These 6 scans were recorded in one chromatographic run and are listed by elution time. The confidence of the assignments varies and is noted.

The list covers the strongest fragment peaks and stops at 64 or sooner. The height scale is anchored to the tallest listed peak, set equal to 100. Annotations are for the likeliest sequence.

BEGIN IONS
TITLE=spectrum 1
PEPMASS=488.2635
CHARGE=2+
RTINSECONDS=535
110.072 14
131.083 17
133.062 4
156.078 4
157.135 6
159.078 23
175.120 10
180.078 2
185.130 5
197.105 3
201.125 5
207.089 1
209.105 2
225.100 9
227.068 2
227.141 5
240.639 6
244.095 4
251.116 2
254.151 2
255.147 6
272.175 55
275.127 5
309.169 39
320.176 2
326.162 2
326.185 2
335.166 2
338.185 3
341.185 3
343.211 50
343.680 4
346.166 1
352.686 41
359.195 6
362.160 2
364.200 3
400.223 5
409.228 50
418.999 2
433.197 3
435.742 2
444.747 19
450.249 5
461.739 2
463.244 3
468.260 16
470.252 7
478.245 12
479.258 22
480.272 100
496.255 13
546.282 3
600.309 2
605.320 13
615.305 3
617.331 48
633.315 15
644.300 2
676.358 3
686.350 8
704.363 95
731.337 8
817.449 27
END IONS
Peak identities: 110.072 is immonium H, 131.083 is a2, 157.135 is internal-AL-CO, 159.078 is b2, 175.120 is y1, 185.130 is internal-AL, 197.105 is internal-SH-CO, 201.125 is internal-LS, 207.089 is internal-SH-H2O, 209.105 is internal-HA, 225.100 is internal-SH, 240.639 is y4^2, 254.151 is b3-H2O, 255.147 is y2-NH3, 272.175 is y2, 275.127 is internal-HH, 309.169 is y5^2, 320.176 is internal-LSH-H2O, 326.185 is y3-NH3, 338.185 is internal-LSH, 341.185 is b4-H2O, 343.211 is y3, 343.680 is y6-H2O^2, 346.166 is internal-HHA, 352.686 is y6^2, 359.195 is b4, 362.160 is internal-SHH, 400.223 is y7-H2O^2, 409.228 is y7^2, 433.197 is internal-SHHA, 435.742 is y8-H2O^2, 444.747 is y8^2, 463.244 is y4-NH3, 468.260 is a5, 478.245 is b5-H2O, 479.258 is prec-H2O^2, 480.272 is y4, 496.255 is b5, 600.309 is y5-NH3, 605.320 is a6, 615.305 is b6-H2O, 617.331 is y5, 633.315 is b6, 704.363 is y6, 817.449 is y7
ID: SALSHHAPR
Estimated probability: 99%
Chemical formula: C41H66N16O12 | Calculated monoisotopic mass: 974.5046 Da | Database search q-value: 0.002

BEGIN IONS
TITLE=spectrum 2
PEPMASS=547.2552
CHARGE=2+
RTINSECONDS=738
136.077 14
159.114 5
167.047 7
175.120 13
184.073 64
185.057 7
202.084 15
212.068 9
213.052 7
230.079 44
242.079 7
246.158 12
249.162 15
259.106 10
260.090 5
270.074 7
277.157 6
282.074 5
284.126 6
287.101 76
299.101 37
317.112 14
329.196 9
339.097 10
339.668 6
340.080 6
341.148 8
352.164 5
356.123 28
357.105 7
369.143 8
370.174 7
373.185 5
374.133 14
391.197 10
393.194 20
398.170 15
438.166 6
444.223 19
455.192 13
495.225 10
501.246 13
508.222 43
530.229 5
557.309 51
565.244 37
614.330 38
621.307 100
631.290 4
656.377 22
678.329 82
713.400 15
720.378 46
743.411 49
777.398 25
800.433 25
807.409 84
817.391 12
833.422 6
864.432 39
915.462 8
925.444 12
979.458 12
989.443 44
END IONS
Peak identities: 175.120 is y1, 246.158 is y2, 259.106 is a2, 270.074 is b2-NH3, 287.101 is b2, 329.196 is y3-CH4SO, 356.123 is b3-H2O, 357.105 is b3-NH3, 374.133 is b3, 393.194 is y3, 444.223 is y4-CH4SO, 455.192 is b4-H2O, 508.222 is y4, 557.309 is y5-CH4SO, 621.307 is y5, 656.377 is y6-CH4SO, 720.378 is y6, 743.411 is y7-CH4SO, 807.409 is y7, 915.462 is y8-CH4SO, 979.458 is y8
ID: ND[Carbamidomethyl]SVLDM[Oxidation]AR
Estimated probability: 35%
Lower-ranked matches: NDSVLD[Carbamidomethyl]M[Oxidation]AR 30%; [Carbamidomethyl]-NDSVLDM[Oxidation]AR 10%

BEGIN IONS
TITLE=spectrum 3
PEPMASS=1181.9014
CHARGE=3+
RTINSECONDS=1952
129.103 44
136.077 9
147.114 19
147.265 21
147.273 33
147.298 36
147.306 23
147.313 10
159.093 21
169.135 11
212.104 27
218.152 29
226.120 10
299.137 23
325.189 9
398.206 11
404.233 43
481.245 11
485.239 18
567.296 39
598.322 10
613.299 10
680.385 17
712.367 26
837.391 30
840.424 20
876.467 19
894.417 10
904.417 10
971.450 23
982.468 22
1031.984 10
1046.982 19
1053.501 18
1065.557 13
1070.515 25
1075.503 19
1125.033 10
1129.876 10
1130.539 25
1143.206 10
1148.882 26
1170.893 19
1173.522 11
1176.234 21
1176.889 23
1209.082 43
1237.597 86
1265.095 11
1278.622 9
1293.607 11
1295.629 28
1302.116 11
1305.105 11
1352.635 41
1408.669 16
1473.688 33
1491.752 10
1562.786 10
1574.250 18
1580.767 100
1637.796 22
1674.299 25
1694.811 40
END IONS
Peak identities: 129.103 is y1-H2O, 136.077 is immonium Y, 147.114 is y1, 159.093 is immonium W, 169.135 is a2, 212.104 is internal-PN, 218.152 is y2, 226.120 is internal-PQ, 299.137 is internal-PNS, 325.189 is internal-PQV, 398.206 is b4, 404.233 is y3, 485.239 is b5, 567.296 is y4, 598.322 is b6, 613.299 is internal-PNSSLN, 680.385 is y5, 712.367 is b7, 840.424 is b8, 982.468 is b18^2, 1031.984 is y17^2, 1053.501 is b10-NH3, 1070.515 is b10, 1075.503 is y18^2, 1125.033 is b21^2, 1148.882 is y30^3, 1176.234 is prec-NH3^3, 1237.597 is y21^2, 1278.622 is y10-NH3, 1293.607 is y22-NH3^2, 1295.629 is b12, 1302.116 is y22^2, 1352.635 is y23^2, 1473.688 is y25^2, 1580.767 is y13, 1637.796 is b16-H2O, 1674.299 is y29^2, 1694.811 is y14
ID: VPNSSLNQTEPQVSSSH[Carbamidomethyl]NPTSTEEQQLYWAK
Estimated probability: 70%

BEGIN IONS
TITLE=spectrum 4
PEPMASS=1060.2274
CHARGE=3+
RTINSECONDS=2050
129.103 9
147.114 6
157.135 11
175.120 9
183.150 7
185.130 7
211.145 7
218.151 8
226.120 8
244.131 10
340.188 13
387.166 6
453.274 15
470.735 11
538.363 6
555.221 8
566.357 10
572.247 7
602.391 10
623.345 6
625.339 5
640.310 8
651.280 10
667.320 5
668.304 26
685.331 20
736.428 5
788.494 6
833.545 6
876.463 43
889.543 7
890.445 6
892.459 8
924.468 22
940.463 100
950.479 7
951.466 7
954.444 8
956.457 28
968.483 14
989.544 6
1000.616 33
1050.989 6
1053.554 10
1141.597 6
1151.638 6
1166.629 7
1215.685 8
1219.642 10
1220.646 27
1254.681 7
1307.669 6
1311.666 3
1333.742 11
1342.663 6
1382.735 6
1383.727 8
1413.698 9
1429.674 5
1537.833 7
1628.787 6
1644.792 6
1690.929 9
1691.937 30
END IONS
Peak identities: 175.120 is y1, 387.166 is b4, 470.735 is y8^2, 555.221 is b6-NH3, 572.247 is b6, 625.339 is y5, 667.320 is b7-H2O, 668.304 is b7-NH3, 685.331 is b7, 876.463 is y8-CH4SO, 940.463 is y8, 950.479 is b10-H2O, 951.466 is b10-NH3, 968.483 is b10, 989.544 is y9-CH4SO, 1053.554 is y9, 1166.629 is y10, 1413.698 is y12, 1628.787 is y14
ID: GQNSNALPSVLLELLSQSC[Carbamidomethyl]LIPAM[Oxidation]SSYLR isolated at M+1
Estimated probability: 90%
Chemical formula: C137H229N37O45S2 | Calculated monoisotopic mass: 3176.6210 Da | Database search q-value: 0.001

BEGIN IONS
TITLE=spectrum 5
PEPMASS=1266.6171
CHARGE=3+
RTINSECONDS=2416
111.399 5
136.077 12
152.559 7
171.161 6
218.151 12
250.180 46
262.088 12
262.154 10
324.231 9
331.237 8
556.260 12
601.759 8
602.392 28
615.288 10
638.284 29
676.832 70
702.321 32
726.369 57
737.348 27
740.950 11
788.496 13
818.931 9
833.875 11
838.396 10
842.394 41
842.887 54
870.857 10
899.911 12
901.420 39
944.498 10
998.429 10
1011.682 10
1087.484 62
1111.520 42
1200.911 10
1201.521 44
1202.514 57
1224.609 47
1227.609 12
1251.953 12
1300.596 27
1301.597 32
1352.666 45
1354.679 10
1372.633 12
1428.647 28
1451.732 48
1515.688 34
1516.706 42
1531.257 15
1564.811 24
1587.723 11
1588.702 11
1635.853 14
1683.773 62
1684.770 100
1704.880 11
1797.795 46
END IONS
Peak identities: 136.077 is immonium Y, 262.088 is internal-TC[Carbamidomethyl], 262.154 is y2, 556.260 is b9^2, 615.288 is y5, 638.284 is b5, 676.832 is b11^2, 702.321 is y6, 726.369 is b12^2, 737.348 is b6, 833.875 is y17-NH3^2, 838.396 is b7, 842.394 is y17^2, 899.911 is y18^2, 901.420 is y8, 998.429 is b8, 1087.484 is y10, 1111.520 is b9, 1201.521 is y11, 1202.514 is y11+i, 1224.609 is b10, 1300.596 is y12, 1301.597 is y12+i, 1352.666 is b11, 1428.647 is y14, 1451.732 is b12, 1515.688 is y15, 1564.811 is b13, 1635.853 is b14, 1683.773 is y17, 1684.770 is y17+i, 1704.880 is b15-H2O
ID: LEEEHVTC[Carbamidomethyl]LLQVLASYIN[Deamidated]PASGAVNGEAQSSHESR isolated at M+1
Estimated probability: 80%
Lower-ranked matches: LEEEHVTC[Carbamidomethyl]LLQVLASYINPASGAVNGEAQSSHESR isolated at M+2 5%

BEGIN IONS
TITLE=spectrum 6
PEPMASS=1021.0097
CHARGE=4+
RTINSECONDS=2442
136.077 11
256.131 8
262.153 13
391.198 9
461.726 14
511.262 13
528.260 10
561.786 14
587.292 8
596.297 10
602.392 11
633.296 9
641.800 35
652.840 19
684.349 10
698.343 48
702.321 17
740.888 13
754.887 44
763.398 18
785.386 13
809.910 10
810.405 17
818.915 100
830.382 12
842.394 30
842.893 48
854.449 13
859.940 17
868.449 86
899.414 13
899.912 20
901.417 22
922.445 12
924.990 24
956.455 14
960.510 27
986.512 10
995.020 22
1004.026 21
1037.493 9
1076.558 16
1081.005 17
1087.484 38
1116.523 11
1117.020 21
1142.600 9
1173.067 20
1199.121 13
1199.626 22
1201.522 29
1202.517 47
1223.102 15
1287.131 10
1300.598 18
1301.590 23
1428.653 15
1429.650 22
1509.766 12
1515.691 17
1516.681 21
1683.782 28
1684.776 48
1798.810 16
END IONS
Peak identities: 136.077 is immonium Y, 256.131 is internal-PAS, 262.153 is y2, 391.198 is y3, 461.726 is b7^2, 511.262 is b8^2, 528.260 is y4, 561.786 is b9^2, 641.800 is b10^2, 698.343 is b11^2, 702.321 is y6, 754.887 is b12^2, 785.386 is b6, 809.910 is b13-H2O^2, 810.405 is b13-NH3^2, 818.915 is b13^2, 830.382 is y7, 842.394 is y17^2, 842.893 is y17^2+i, 859.940 is b14-NH3^2, 868.449 is b14^2, 899.414 is y18^2, 899.912 is y18^2+i, 901.417 is y8, 922.445 is b7, 924.990 is b15^2, 960.510 is b16^2, 995.020 is b17-H2O^2, 1004.026 is b17^2, 1037.493 is y20^2, 1076.558 is b18-H2O^2, 1081.005 is y21^2, 1087.484 is y10, 1116.523 is y22^2, 1117.020 is y22^2+i, 1173.067 is y23^2, 1199.121 is b20^2, 1199.626 is b20^2+i, 1201.522 is y11, 1202.517 is y11+i, 1300.598 is y12, 1301.590 is y12+i, 1428.653 is y14, 1429.650 is y14+i, 1515.691 is y15, 1683.782 is y17, 1684.776 is y17+i
ID: QRLEEEHVTC[Carbamidomethyl]LLQVLASYINPASGAVNGEAQSSHESR isolated at M+1
Estimated probability: 95%
Chemical formula: C171H275N53O61S | Calculated monoisotopic mass: 4078.9767 Da | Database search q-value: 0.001

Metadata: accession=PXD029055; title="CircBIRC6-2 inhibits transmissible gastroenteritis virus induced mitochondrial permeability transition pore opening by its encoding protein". Origin (species): Sus scrofa domesticus. Conditions of this sample: strain: IPEC-J2; material: cells; genotype: overexpression of Flag-BIRC6-236aa; treatment: TGEV infection; dose: 1 MOI; time: 12 h after infection. Proteins were cut into peptides with trypsin. Note that the data were acquired on Orbitrap Fusion Lumos with HCD fragmentation.